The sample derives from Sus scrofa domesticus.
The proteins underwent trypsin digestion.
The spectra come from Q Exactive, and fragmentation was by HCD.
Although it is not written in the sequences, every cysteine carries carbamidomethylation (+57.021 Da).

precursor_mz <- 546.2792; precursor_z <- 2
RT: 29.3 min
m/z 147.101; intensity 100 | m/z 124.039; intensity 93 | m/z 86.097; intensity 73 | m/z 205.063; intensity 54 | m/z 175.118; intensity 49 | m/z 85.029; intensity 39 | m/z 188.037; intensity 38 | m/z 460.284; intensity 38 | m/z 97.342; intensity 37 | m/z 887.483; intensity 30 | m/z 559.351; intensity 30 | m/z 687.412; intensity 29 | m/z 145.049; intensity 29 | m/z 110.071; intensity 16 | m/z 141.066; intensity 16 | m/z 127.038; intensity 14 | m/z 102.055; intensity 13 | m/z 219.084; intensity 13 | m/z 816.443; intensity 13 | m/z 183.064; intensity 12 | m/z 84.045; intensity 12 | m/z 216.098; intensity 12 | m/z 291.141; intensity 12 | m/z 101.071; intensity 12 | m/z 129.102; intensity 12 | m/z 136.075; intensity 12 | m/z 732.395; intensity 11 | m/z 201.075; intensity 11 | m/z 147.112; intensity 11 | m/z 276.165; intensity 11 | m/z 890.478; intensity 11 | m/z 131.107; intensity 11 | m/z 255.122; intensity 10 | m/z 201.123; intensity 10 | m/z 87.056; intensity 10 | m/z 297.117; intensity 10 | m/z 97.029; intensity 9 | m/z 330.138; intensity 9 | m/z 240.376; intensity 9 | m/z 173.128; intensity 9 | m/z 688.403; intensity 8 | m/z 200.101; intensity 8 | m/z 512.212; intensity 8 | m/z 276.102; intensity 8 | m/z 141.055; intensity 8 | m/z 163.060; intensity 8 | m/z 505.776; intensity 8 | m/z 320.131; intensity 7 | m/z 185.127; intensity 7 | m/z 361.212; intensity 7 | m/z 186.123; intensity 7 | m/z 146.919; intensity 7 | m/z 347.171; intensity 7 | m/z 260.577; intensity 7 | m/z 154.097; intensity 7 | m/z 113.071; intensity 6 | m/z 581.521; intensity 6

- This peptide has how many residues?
  The peptide has 10 residues.

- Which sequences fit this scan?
  - GM[Oxidation]AEQVAITR	high, 99%

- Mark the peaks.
  84.05 E-H2O immonium
86.10 L/I immonium
101.07 Q immonium
102.06 E immonium
141.07 b2-CH4SO+
175.12 y1+
205.06 b2+
276.10 b3+
276.17 y2+
460.28 y4+
559.35 y5+
687.41 y6+
816.44 y7+
887.48 y8+